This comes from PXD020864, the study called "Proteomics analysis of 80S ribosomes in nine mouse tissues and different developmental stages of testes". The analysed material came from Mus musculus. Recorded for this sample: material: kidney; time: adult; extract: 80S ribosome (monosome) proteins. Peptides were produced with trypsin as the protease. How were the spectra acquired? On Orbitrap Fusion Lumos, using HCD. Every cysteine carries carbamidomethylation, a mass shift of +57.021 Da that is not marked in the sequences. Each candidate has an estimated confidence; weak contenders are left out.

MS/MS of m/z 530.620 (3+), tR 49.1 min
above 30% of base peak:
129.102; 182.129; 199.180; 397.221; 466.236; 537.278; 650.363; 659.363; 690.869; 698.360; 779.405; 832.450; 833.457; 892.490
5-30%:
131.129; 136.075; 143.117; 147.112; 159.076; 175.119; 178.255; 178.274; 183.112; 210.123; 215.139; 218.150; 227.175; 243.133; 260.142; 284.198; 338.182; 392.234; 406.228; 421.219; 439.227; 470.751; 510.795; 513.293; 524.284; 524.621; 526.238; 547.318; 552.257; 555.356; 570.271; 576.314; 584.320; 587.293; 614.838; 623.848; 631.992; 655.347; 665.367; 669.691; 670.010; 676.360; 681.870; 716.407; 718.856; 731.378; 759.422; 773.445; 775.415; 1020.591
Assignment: unknown
Neutral mass: 1588.838 Da